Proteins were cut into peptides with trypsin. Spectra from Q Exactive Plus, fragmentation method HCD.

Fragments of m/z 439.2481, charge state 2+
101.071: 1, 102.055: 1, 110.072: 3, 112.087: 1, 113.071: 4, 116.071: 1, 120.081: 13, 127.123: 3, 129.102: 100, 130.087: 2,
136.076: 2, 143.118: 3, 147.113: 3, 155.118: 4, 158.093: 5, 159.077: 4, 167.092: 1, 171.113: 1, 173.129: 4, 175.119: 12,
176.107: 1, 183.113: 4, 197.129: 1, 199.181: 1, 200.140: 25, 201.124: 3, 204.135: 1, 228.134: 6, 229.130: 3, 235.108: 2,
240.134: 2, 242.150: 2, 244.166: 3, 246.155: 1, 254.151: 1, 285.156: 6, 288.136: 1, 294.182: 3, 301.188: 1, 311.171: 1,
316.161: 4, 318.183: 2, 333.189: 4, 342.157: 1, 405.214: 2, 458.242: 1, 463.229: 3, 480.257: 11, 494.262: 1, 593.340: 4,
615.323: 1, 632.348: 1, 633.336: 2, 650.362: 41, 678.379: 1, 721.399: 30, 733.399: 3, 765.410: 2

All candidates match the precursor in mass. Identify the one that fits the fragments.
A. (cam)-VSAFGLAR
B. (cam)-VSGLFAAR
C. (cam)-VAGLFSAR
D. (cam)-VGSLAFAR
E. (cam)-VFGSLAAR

Option C.

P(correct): 0.85
Ion assignments: y1 = 175.12; y2 = 246.16; y3 = 333.19; y4 = 480.26; y5 = 593.34; y6 = 650.36; y7 = 721.40; b2 = 228.13; b3 = 285.16; y1-NH3 = 158.09; y2-NH3 = 229.13; y3-NH3 = 316.16; y4-NH3 = 463.23; y6-NH3 = 633.34; a1 = 129.10; a2 = 200.14; int(GL-CO) = 143.12; int(SA) = 159.08; int(GL) = 171.11; int(FS) = 235.11; int(AGL) = 242.15; int(GLF) = 318.18; int(GLFS) = 405.21; imm(R-NH3) = 112.09; imm(F) = 120.08